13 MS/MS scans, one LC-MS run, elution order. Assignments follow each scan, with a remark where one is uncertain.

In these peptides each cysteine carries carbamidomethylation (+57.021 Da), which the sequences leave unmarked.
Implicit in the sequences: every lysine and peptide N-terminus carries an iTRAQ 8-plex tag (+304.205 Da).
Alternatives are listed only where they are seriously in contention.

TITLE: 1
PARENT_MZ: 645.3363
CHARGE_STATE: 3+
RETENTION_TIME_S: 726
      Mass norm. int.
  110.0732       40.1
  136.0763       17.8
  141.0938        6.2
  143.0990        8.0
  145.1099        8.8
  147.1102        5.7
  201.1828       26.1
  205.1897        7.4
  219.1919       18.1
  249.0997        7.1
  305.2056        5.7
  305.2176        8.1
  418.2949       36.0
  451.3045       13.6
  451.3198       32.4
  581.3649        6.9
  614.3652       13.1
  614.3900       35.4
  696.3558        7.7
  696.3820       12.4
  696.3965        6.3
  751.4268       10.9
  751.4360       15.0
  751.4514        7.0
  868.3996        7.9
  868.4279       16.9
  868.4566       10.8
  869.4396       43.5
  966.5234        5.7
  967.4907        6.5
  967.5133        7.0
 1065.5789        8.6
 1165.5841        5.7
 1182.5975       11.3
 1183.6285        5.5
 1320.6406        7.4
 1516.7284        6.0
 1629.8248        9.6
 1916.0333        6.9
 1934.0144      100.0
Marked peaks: 451.3198 y1+ +K; 614.3900 y2+ +Y; 751.4360 y3+ +H; 966.5234 y5+ +SQ; 1065.5789 y6+ +V; 418.2949 b1+ +L; 581.3649 b2+ +Y; 696.3820 b3+ +D; 868.4279 b5+ +GD; 967.5133 b6+ +V; 1182.5975 b8+ +SQ; 1165.5841 b8-NH3+; 110.0732 immonium H; 136.0763 immonium Y
Candidates, best first:
* LYDGDVSQHYK selected as M+1	0.70
* LYDGDVSQ[+0.9840]HYK	0.20
Either deamidation, or the instrument picked a heavier isotope.

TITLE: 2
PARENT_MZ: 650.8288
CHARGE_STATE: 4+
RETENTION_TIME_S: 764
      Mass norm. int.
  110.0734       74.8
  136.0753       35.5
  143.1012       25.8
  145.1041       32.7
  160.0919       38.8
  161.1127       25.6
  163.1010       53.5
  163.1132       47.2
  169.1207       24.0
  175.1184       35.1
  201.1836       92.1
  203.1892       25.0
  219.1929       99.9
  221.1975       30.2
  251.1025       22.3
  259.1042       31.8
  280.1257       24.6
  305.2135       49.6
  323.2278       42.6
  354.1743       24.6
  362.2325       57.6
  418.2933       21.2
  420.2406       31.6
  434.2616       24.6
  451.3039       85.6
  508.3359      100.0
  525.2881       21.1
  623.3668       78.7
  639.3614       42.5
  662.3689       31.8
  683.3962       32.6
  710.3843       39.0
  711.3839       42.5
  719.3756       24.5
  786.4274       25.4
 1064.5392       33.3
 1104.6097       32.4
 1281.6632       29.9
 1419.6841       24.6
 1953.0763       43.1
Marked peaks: 508.3359 y2+ +GK; 623.3668 y3+ +D; 786.4274 y4+ +Y; 719.3756 y10++; 362.2325 b1+ +G; 525.2881 b2+ +Y; 710.3843 b4+ +NA; 1064.5392 b7+ +PQQ[+0.9840]; 110.0734 immonium H; 136.0753 immonium Y; 305.2135 intact tag
Candidates, best first:
* GYNAPQQ[+0.9840]VHITQGDYDGK	0.30
* GYNAPQQVHITQGDYDGK selected as M+1	0.30
* GYNAPQ[+0.9840]QVHITQGDYDGK	0.25

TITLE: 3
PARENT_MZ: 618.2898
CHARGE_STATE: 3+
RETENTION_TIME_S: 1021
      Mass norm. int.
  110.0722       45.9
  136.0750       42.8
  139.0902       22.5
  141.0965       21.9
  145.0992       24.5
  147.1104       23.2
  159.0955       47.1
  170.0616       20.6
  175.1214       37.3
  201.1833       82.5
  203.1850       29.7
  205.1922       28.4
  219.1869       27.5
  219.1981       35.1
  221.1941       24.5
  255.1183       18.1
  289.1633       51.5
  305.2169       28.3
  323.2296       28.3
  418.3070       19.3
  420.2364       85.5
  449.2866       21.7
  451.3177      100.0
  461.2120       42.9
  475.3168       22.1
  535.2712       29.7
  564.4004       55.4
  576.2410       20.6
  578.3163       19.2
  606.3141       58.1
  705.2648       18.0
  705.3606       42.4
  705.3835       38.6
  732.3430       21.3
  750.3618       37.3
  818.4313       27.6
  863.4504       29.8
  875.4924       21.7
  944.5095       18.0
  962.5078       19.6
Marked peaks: 175.1214 y1+ +R; 289.1633 y2+ +N; 461.2120 y4+ +GD; 576.2410 y5+ +D; 420.2364 b1+ +N[+0.9840]; 535.2712 b2+ +D; 750.3618 b4+ +NT; 863.4504 b5+ +L; 962.5078 b6+ +V; 732.3430 b4-H2O+; 944.5095 b6-H2O+; 159.0955 immonium W; 305.2169 intact tag
Candidates, best first:
* N[+0.9840]DNTLVWEDGDNR	0.99
Residues the ladder does not order: N3-T4, W7-E8, G10-D11

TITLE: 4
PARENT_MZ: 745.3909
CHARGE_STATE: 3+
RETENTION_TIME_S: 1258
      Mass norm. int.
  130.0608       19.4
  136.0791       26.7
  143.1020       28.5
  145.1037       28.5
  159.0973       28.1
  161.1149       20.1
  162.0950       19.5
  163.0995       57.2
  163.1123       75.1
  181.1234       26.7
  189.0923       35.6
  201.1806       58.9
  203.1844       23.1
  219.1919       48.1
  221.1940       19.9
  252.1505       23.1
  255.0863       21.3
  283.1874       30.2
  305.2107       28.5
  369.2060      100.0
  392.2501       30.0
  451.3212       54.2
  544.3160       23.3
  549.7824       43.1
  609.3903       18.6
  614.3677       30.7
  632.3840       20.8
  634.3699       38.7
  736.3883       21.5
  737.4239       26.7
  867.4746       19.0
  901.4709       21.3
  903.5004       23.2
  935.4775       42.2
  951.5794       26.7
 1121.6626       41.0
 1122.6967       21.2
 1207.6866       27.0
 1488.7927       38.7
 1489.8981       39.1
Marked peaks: 451.3212 y1+ +K; 392.2501 b1+ +S; 634.3699 b3+ +LE; 935.4775 b5+ +N[+0.9840]W; 305.2107 intact tag
Candidates, best first:
* SLEN[+0.9840]WAQQAGTEYK	0.35

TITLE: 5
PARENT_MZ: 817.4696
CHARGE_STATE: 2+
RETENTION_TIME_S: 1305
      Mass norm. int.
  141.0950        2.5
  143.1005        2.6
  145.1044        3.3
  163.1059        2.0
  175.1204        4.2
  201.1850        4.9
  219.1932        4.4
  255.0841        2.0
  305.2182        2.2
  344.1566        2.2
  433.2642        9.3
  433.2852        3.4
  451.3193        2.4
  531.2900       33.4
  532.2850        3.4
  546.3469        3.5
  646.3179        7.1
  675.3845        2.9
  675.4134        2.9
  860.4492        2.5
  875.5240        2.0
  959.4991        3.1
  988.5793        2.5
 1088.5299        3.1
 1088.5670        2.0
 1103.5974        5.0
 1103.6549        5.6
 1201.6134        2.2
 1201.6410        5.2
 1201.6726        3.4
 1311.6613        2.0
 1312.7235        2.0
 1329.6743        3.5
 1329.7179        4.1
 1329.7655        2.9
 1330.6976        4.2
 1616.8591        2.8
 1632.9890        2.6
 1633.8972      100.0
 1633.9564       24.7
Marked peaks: 175.1204 y1+ +R; 531.2900 y5+; 646.3179 y6+ +N[+0.9840]; 860.4492 y8+ +TI; 959.4991 y9+ +V; 1088.5670 y10+ +E; 1201.6410 y11+ +L; 433.2642 b1+ +Q; 546.3469 b2+ +L; 675.3845 b3+ +E; 875.5240 b5+ +VT; 988.5793 b6+ +I; 344.1566 y3-NH3+; 1312.7235 b10-H2O+; 1633.8972 p+
Candidates, best first:
* QLEVTIN[+0.9840]GIGER	0.90
Residues the ladder does not order: G8-E11

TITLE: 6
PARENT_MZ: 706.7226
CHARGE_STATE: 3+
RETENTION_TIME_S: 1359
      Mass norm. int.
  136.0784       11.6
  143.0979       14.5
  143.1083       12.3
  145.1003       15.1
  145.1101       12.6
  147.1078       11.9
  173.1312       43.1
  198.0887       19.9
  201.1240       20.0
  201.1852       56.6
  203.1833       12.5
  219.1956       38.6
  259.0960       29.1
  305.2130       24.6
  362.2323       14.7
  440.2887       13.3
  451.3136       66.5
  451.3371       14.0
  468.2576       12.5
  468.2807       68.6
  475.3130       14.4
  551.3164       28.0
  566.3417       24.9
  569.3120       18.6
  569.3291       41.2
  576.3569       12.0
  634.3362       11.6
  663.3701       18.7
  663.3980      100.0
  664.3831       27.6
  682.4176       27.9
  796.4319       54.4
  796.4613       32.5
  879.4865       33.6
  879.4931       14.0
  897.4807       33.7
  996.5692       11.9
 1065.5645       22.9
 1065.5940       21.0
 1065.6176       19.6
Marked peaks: 451.3136 y1+ +K; 566.3417 y2+ +D; 663.3980 y3+ +P; 468.2807 b1+ +Y; 569.3291 b2+ +T; 682.4176 b3+ +L; 796.4613 b4+ +N; 897.4807 b5+ +T; 996.5692 b6+ +V; 551.3164 b2-H2O+; 879.4865 b5-H2O+; 1065.5940 b7-H2O+; 440.2887 a1+; 201.1240 TV internal; 136.0784 immonium Y; 305.2130 intact tag
Candidates, best first:
* YTLNTVSLEEPDK selected as M+1	0.99
Residues the ladder does not order: S7-E10

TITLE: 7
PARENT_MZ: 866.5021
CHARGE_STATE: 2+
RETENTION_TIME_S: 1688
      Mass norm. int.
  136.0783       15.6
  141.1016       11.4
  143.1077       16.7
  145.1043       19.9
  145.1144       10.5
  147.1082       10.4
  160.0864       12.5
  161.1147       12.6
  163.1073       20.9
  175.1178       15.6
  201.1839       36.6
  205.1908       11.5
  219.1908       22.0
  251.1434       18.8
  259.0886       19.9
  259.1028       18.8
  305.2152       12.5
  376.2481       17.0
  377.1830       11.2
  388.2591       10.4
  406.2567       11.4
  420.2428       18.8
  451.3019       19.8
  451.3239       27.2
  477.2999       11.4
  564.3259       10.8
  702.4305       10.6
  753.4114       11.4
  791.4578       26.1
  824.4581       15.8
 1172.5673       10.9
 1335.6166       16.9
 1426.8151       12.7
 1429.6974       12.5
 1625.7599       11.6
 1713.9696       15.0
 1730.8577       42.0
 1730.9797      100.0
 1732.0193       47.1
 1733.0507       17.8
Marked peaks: 451.3239 y1+ +K; 420.2428 b1+ +D; 753.4114 b4+ +VYA; 824.4581 b5+ +A; 1730.9797 p+; 136.0783 immonium Y; 305.2152 intact tag
Candidates, best first:
* DVYAAIIDDK selected as M+1	0.45
* ATQVEQIAIGLER	0.05
Another sequence also explains some of the peaks.

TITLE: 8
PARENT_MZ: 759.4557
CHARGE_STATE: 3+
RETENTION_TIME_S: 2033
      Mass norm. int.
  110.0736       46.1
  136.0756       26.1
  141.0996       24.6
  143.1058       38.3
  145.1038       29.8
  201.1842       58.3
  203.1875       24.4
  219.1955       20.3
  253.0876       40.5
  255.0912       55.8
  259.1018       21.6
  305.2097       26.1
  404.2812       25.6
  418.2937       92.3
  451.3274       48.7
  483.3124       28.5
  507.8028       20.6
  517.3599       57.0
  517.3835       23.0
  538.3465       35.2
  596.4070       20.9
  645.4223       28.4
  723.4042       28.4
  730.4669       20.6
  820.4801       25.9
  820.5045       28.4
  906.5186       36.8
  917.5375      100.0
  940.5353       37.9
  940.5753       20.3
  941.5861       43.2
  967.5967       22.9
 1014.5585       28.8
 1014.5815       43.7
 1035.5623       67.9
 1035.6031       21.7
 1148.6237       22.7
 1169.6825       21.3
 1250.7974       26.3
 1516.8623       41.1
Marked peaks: 538.3465 y2+ +SK; 820.4801 y5+ +PGQ; 917.5375 y6+ +P; 1014.5815 y7+ +P; 507.8028 y7++; 1516.8623 y11+; 418.2937 b1+ +L; 517.3599 b2+ +V; 645.4223 b3+ +Q; 906.5186 b5+ +NF; 1035.5623 b6+ +E; 305.2097 intact tag
Candidates, best first:
* LVQNFELLPPPGQSK selected as M+1	0.99
Residues the ladder does not order: P11-Q13, S14-K15

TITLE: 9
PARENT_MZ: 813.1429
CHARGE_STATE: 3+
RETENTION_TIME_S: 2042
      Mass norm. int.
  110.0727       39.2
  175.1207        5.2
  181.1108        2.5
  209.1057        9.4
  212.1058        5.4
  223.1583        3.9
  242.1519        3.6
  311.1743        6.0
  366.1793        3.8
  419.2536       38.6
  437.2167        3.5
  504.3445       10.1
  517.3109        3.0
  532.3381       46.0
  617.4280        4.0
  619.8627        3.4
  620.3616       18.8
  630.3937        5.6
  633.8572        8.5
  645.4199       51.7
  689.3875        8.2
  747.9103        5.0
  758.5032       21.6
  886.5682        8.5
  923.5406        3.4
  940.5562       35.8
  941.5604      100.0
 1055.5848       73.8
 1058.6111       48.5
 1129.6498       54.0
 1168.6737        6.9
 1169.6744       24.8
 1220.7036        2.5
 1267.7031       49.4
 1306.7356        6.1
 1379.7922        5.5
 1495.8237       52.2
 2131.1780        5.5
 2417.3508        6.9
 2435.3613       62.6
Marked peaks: 175.1207 y1+ +R; 689.3875 y8++; 419.2536 b1+ +N; 532.3381 b2+ +I; 645.4199 b3+ +L; 758.5032 b4+ +L; 504.3445 a2+; 617.4280 a3+
Candidates, best first:
* NILLVSNKRNEIEER selected as M+2	0.60
* NILLVSN[+0.9840]KRNEIEER selected as M+1	0.30
Either deamidation, or the instrument picked a heavier isotope.

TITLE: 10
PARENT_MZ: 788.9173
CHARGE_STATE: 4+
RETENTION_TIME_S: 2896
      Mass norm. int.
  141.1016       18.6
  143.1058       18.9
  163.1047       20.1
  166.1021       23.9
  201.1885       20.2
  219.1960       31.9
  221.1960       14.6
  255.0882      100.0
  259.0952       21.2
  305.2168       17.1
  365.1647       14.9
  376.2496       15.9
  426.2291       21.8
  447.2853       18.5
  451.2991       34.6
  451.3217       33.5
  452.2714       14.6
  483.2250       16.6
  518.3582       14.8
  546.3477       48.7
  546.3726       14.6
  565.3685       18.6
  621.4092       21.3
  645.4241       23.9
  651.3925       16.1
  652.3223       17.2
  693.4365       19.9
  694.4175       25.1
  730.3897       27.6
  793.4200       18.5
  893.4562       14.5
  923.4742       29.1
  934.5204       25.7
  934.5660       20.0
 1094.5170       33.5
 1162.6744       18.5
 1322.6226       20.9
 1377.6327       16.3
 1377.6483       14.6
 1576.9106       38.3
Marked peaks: 1094.5170 y10+; 565.3685 b2+ +FL; 693.4365 b3+ +Q; 934.5660 b5+ +LQ; 1162.6744 b7+ +LD
Candidates, best first:
* FLQLQLDPASGSTLPANGN[+0.9840]GSITQNFR selected as M+1	0.20
* FLQLQLDPASGSTLPANGNGSITQ[+0.9840]NFR selected as M+1	0.05
* FLQLQLDPASGSTLPANGNGSITQN[+0.9840]FR selected as M+1	0.05

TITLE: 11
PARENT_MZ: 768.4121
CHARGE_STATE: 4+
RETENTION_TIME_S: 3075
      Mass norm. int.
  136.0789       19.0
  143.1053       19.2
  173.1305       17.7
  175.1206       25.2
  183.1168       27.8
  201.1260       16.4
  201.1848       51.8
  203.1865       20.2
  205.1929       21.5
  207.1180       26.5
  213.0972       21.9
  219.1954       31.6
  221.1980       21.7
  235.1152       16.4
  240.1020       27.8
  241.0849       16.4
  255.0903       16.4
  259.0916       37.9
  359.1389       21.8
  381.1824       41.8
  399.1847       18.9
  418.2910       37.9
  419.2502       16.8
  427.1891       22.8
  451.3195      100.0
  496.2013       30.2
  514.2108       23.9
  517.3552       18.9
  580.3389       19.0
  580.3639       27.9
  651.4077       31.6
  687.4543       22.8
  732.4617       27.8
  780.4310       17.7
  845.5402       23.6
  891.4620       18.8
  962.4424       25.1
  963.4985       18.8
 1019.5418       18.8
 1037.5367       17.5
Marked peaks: 451.3195 y1+ +K; 580.3639 y2+ +E; 419.2502 b1+ +N; 732.4617 b4+ +LSL; 845.5402 b5+ +I
Candidates, best first:
* NLSLIM[+15.9949]EEN[+0.9840]GVDIADAELAGLEK selected as M+1	0.40
* NLSLIM[+15.9949]EENGVDIADAELAGLEK selected as M+2	0.20
Either deamidation, or the instrument picked a heavier isotope.

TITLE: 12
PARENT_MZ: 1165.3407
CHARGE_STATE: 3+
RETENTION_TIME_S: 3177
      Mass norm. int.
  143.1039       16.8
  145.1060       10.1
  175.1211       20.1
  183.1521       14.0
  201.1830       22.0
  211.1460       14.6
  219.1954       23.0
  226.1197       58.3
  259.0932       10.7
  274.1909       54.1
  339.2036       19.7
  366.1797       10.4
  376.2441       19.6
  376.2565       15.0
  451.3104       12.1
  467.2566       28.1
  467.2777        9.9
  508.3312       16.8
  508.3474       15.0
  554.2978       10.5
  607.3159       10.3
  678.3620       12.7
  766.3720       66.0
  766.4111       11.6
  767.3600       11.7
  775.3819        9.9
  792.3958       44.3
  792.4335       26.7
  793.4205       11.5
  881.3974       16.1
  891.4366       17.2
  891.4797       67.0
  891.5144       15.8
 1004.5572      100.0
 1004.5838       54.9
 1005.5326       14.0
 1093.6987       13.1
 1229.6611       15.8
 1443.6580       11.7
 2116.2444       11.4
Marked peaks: 451.3104 y1+ +K; 508.3312 y2+ +G; 376.2441 b1+ +A; 1093.6987 b5+; 2116.2444 b15+
Candidates, best first:
* AVSVKPQTGIEGLNIAEDVTQLIGK selected as M+1	0.35
* AVSVKPQTGIEGLN[+0.9840]IAEDVTQLIGK	0.10
* AVSVKPQTGIEGLNIAEDVTQ[+0.9840]LIGK	0.05

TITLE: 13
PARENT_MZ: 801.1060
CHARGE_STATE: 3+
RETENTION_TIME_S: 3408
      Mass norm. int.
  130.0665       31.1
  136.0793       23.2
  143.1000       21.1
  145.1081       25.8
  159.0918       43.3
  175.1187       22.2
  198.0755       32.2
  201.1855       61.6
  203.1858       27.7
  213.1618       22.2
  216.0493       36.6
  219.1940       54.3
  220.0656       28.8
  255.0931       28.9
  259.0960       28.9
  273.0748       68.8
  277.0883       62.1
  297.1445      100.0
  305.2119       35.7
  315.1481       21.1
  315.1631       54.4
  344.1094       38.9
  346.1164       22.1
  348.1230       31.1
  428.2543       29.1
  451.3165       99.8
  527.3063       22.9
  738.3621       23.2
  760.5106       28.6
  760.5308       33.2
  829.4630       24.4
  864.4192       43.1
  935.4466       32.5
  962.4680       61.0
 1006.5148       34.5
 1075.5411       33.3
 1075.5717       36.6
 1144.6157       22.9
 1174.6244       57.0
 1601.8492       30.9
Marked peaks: 451.3165 y1+ +K; 760.5308 y4+ +PVL; 864.4192 b5+; 935.4466 b6+ +A; 1006.5148 b7+ +A; 159.0918 immonium W; 305.2119 intact tag
Candidates, best first:
* SDELDAAWSLFTPVLK selected as M+1	0.45
* NQSADDKTLRSDSSIR	0.20
Another sequence also explains some of the peaks.

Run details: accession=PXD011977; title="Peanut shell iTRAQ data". The sample derives from Arachis hypogaea. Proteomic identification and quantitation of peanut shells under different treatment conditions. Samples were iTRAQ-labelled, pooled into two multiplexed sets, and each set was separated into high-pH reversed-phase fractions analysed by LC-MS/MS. The sample: run type: fraction series; material: shell; extract: high-pH reversed-phase peptide fraction; itraq channels: mixed treatment conditions. Proteins were cut into peptides with trypsin. Instrument: TripleTOF 5600.